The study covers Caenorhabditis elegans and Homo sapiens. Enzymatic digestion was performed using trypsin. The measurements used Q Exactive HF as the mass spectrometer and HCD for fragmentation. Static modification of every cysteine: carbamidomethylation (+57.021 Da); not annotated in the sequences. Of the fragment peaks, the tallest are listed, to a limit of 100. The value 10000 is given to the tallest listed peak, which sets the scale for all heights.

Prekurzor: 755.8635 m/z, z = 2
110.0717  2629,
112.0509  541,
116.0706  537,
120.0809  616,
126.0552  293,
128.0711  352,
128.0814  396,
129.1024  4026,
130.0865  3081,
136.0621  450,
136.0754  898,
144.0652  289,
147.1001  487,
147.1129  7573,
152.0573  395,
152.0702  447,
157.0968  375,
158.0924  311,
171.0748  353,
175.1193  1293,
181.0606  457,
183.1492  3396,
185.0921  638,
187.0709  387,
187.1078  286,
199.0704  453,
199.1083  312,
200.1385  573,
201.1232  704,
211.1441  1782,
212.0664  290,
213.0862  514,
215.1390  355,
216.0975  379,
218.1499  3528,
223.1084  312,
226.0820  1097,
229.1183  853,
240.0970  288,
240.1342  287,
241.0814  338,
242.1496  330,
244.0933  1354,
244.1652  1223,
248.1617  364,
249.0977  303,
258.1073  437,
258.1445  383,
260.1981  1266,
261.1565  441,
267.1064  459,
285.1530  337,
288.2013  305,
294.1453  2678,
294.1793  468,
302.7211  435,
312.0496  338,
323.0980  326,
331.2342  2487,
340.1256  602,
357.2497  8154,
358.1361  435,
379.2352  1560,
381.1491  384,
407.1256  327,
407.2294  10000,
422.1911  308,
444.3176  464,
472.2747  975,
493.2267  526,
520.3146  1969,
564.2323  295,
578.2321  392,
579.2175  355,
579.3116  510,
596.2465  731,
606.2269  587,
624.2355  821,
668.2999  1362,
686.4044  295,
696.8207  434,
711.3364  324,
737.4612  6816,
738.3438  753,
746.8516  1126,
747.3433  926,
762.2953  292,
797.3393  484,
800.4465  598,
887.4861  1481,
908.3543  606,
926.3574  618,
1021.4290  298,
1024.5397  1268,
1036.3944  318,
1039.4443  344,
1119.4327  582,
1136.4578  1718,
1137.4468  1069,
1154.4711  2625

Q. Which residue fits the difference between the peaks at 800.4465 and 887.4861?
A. Delta = 87.0396; match: serine (S) (residue mass 87.0320).

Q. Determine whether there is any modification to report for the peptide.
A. Modifications to report: none.

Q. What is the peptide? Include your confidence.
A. ENNEHSNTLDPIK (near certain, 99%)

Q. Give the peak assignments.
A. Imm-H at 110.0717; y1-H2O at 129.1024; y1-NH3 at 130.0865; y1 at 147.1129; a2 at 216.0975; b2-H2O at 226.0820; b2 at 244.0933; y2 at 260.1981; b3-H2O at 340.1256; y3 at 357.2497; b3 at 358.1361; internal NEH at 381.1491; y4 at 472.2747; a5 at 596.2465; b5-H2O at 606.2269; b5 at 624.2355; y6 at 686.4044; p-H2O^2+ at 746.8516; p-NH3^2+ at 747.3433; y7 at 800.4465; y8 at 887.4861; b8-H2O at 908.3543; b8 at 926.3574; b9-H2O at 1021.4290; y9 at 1024.5397; b9 at 1039.4443; b10-H2O at 1136.4578; b10-NH3 at 1137.4468; b10 at 1154.4711

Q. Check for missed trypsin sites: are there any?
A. Missed sites: 0.

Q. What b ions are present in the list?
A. b2, b3, b5, b8, b9 and b10.

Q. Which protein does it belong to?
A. WD_REPEATS_REGION domain-containing protein (npp-23, Q17872, Caenorhabditis elegans), residues 199 to 211.